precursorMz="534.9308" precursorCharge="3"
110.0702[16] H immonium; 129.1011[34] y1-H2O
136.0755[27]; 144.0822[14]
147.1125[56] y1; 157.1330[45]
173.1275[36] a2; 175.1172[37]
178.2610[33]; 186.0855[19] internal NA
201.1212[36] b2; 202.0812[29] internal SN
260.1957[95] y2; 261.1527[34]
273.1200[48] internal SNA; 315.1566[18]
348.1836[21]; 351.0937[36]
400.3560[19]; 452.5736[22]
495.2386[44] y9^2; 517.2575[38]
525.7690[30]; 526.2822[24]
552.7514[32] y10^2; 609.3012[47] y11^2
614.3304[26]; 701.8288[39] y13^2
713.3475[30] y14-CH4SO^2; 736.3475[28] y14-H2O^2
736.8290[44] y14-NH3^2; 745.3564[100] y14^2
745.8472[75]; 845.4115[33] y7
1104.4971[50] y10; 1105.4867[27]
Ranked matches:
  ISNALDGSHSVM(ox)DLK | high
Modified residues: oxidation on M12
Chemical formula: C66H111N19O25S
Error: -0.8 ppm
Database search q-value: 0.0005
Order taken from the database: N3-A4, G7-S8, H9-D13

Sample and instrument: Experimental condition: organism: Saccharomyces cerevisiae. Cleaved with trypsin. The fragments were produced by HCD.